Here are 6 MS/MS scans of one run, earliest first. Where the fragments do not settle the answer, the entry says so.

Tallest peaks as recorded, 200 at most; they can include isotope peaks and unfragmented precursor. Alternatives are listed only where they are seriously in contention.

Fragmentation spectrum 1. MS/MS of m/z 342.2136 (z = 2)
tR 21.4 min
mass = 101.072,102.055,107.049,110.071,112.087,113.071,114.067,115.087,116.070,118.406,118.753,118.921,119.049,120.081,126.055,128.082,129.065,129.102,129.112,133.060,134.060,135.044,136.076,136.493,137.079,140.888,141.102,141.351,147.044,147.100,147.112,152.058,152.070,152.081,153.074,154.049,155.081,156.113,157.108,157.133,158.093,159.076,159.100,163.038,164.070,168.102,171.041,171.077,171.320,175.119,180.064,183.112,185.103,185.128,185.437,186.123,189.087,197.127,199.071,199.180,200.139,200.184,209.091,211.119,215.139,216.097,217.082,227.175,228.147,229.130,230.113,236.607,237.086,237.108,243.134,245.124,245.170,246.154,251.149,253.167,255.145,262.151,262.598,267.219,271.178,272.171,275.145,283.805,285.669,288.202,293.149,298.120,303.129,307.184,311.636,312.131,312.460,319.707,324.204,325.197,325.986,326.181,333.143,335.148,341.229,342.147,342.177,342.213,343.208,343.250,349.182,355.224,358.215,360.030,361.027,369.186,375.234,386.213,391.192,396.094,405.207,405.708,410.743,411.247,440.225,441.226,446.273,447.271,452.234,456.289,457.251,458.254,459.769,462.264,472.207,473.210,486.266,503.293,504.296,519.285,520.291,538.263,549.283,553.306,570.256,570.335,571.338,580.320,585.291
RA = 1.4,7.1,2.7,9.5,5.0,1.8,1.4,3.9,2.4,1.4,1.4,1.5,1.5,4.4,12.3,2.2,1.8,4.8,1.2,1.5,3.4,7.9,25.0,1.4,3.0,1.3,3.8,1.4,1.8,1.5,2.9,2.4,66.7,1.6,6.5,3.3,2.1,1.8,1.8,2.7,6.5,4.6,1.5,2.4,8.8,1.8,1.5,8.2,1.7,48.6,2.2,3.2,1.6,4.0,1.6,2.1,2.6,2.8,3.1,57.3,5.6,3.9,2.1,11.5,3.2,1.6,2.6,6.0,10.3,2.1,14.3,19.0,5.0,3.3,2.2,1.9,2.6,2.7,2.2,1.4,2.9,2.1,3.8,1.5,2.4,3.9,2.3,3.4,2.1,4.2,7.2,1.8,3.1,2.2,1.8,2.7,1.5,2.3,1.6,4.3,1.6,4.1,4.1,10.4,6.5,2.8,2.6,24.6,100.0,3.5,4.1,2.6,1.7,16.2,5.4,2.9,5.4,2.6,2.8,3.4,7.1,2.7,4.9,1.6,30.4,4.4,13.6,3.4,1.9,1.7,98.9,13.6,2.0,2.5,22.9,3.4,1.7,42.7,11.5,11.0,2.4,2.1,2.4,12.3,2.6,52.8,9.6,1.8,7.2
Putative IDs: not identified

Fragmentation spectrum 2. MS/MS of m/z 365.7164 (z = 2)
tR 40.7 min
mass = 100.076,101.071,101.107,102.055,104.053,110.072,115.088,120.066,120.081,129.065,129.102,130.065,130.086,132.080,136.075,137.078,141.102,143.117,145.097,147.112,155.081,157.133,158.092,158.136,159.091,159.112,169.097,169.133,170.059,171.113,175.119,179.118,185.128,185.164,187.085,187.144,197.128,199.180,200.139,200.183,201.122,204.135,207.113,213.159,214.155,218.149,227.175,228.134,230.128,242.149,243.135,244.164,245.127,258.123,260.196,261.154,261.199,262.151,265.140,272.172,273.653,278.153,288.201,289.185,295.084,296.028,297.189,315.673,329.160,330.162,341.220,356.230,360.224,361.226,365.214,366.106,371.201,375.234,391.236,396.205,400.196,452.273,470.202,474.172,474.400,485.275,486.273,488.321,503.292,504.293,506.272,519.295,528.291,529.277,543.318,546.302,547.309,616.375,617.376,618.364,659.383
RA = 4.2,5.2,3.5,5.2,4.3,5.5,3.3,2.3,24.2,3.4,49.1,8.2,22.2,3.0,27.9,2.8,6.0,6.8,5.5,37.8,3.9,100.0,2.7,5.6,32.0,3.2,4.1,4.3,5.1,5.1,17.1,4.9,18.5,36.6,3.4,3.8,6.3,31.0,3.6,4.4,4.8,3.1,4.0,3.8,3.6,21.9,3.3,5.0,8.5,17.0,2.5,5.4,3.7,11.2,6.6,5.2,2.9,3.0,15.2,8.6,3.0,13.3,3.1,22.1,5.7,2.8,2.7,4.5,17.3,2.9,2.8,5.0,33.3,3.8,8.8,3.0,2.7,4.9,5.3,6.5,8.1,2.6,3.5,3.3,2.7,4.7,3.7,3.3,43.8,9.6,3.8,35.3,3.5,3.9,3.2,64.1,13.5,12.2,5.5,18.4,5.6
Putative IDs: {"ALWAAAK": "95%"}
PTMs: none
Error: +1.2 ppm
Backbone bonds with an ion: 6 of 6
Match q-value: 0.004
What each peak is:
ion	m/z
imm. K	101.11
y1-H2O	129.10
y1-NH3	130.09
y1	147.11
a2	157.13
a2 iso1	158.14
imm. W	159.09
b2	185.13
y2-H2O	200.14
y2-NH3	201.12
y2	218.15
y5-NH3++	265.14
y5++	273.65
y3	289.19
int WAA	329.16
int WAA iso1	330.16
y4	360.22
y4 iso1	361.23
b3	371.20
int WAAA	400.20
y5-NH3	529.28
y5	546.30
y5 iso1	547.31
y6	659.38

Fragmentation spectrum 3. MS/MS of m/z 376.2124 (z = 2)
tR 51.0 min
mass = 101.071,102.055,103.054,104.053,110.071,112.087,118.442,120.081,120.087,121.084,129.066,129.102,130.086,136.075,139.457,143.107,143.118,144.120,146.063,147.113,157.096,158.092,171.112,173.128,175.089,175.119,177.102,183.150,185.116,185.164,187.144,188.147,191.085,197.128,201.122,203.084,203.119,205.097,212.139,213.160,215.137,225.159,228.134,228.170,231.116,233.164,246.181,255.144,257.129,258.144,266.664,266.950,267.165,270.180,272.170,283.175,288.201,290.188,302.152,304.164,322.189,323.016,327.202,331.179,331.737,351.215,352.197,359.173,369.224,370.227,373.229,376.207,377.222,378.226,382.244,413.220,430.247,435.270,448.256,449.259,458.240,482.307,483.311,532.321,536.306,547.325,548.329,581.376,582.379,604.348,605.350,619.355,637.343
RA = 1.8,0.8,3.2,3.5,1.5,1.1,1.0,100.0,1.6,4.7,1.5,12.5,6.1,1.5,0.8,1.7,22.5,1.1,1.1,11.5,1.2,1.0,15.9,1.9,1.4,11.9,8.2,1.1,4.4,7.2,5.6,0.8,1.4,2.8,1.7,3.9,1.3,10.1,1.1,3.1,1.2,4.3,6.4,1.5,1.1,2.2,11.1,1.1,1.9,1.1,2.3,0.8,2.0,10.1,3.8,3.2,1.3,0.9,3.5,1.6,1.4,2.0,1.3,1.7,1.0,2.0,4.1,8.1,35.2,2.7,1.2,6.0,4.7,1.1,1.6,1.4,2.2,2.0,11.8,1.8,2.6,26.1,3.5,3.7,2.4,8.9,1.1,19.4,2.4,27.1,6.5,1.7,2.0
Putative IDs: {"FGVAMVK": "65%"}
What each peak is:
ion	m/z
imm. M	104.05
imm. F	120.08
imm. F iso1	121.08
y1-H2O	129.10
y1-NH3	130.09
y1	147.11
int GV	157.10
int AM-CO	175.09
a2	177.10
int AM	203.08
int MV-CO	203.12
b2	205.10
int GVA	228.13
y2-H2O	228.17
int MV	231.12
y2	246.18
int VAM	302.15
b3	304.16
int GVAM	359.17
y4-H2O	430.25
y4	448.26
y4 iso1	449.26
y5	547.33
y5 iso1	548.33
y6	604.35
y6 iso1	605.35
Looks chimeric with: GLVLPPR (2+, m/z 376.24): b2 171.11, y1 175.12, b3 270.18, y2 272.17, y3 369.22, y4 482.31, y5 581.38

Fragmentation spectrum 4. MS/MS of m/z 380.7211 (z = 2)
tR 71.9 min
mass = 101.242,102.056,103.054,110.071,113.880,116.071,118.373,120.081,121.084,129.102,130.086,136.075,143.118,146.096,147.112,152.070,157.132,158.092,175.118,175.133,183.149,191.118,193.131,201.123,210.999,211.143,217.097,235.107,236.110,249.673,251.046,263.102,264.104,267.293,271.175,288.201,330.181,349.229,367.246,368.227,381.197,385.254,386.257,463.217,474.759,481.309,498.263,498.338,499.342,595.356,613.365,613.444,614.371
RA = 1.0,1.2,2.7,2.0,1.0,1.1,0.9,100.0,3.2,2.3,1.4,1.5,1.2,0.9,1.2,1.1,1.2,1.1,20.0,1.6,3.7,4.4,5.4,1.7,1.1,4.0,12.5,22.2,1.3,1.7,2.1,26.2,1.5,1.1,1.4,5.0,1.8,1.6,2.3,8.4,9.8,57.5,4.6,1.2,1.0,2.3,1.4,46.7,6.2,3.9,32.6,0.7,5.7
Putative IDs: unidentified

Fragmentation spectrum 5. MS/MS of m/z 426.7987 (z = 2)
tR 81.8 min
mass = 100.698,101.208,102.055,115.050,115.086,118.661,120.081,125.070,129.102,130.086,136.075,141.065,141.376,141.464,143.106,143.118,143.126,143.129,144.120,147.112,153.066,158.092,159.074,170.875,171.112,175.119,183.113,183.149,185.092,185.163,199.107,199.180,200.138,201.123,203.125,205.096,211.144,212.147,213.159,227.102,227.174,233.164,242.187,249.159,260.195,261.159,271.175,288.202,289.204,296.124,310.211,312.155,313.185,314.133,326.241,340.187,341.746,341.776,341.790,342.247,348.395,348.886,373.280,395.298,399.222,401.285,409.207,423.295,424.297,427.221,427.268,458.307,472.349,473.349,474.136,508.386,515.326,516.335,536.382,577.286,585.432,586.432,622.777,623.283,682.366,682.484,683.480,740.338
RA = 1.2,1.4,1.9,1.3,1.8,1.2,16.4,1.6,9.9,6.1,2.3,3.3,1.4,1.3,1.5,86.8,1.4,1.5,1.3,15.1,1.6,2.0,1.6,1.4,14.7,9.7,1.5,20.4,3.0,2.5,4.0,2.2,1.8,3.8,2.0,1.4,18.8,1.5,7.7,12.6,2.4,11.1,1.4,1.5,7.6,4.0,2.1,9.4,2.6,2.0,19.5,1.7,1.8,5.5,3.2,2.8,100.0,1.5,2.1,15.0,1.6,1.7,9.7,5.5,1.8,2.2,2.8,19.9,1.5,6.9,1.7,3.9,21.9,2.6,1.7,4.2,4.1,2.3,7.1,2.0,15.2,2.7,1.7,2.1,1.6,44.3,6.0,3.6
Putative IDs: {"GIPLVLLK": "95%"}
PTMs: none
Error: -1.8 ppm
Backbone bonds with an ion: 6 of 7
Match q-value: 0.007
What each peak is:
ion	m/z
y1-H2O	129.10
y1-NH3	130.09
a2	143.12
a2 iso1	144.12
y1	147.11
b2	171.11
int IP-CO	183.15
int LV-CO	185.16
int LL-CO	199.18
int IP	211.14
int IP iso1	212.15
int LV	213.16
int LL	227.17
y2-H2O	242.19
y2	260.20
int PLV	310.21
int LVL	326.24
y6++	341.75
y6++ iso1	342.25
y3	373.28
int IPLV	423.30
int IPLV iso1	424.30
y4	472.35
y4 iso1	473.35
int PLVLL	536.38
y5	585.43
y5 iso1	586.43
y6	682.48

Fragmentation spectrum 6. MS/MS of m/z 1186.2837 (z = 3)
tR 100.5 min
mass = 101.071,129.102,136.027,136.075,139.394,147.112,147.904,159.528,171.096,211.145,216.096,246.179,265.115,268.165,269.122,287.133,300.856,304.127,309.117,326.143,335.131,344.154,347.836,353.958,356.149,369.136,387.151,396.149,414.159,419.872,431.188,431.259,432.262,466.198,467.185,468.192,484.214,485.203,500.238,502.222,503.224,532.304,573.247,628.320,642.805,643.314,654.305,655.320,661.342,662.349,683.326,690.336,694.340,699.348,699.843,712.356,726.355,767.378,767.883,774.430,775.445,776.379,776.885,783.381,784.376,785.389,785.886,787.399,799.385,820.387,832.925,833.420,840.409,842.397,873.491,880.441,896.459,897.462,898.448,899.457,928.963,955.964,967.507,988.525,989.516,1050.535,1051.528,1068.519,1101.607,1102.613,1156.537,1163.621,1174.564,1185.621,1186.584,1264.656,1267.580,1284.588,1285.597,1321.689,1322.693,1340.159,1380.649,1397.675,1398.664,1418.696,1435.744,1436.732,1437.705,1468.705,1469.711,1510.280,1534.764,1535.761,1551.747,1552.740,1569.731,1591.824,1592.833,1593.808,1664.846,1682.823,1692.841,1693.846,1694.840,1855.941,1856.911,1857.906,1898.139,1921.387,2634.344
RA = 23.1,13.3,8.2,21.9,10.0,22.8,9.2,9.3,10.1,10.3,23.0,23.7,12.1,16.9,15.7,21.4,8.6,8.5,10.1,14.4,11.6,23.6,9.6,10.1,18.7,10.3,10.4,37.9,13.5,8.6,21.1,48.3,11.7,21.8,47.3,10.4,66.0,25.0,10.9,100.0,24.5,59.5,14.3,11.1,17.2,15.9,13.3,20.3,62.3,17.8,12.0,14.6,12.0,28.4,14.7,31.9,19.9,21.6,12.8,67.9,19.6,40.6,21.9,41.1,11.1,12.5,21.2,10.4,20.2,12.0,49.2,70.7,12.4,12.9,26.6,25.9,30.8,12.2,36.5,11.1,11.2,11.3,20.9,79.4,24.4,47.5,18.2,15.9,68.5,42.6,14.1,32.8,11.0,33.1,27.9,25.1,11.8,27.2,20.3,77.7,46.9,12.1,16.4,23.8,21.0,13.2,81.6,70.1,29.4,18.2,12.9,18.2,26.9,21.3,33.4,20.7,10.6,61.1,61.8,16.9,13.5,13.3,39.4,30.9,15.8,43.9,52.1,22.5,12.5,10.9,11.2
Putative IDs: unknown

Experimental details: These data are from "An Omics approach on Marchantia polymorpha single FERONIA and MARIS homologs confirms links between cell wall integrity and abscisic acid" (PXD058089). The sample under study is from Marchantia polymorpha. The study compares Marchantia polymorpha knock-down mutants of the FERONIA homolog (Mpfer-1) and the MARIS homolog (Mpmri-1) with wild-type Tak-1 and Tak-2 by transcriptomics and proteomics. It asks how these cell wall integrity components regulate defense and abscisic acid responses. Sample details: run type: fraction series; material: thallus with rhizoids; pooled conditions: Tak-1, Tak-2, Mpfer-1, Mpmri-1; extract: strong cation exchange fractionation; fraction: SCX fraction 8. The proteins had been digested by trypsin. Run on Q Exactive Plus, fragmented with HCD.